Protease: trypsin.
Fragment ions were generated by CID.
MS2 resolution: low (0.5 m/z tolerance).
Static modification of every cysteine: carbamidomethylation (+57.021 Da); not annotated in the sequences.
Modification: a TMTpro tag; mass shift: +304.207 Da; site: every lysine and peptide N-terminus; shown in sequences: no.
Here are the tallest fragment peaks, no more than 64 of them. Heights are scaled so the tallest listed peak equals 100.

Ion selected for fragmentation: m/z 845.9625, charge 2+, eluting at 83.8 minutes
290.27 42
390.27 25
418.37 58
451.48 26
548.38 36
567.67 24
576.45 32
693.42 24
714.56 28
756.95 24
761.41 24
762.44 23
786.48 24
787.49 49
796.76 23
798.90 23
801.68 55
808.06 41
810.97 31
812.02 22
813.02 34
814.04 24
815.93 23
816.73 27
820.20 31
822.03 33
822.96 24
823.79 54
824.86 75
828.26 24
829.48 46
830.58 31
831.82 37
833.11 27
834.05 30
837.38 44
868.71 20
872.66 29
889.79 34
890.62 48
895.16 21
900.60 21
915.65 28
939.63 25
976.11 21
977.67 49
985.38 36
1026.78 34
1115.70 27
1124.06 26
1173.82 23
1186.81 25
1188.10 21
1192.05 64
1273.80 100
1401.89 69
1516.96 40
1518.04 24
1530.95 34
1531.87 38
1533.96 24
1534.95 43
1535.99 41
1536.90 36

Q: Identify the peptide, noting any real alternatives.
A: ISAWQSPVLDDR 99%

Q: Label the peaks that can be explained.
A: 290.27 y(2) | 390.27 a(1) | 418.37 b(1) | 548.38 a(3) | 576.45 b(3) | 714.56 y(6) | 801.68 y(7) | 837.38 precursor-H2O^2 | 872.66 b(5)-H2O | 890.62 b(5) | 977.67 b(6) | 1115.70 y(9) | 1173.82 b(8) | 1186.81 y(10) | 1273.80 y(11) | 1401.89 b(10) | 1516.96 b(11) | 1518.04 b(11) M+1

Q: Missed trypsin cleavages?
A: None were missed.

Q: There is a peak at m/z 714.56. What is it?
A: That peak, m/z 714.56, is y(6): the last 6 residues (PVLDDR), charge 1+.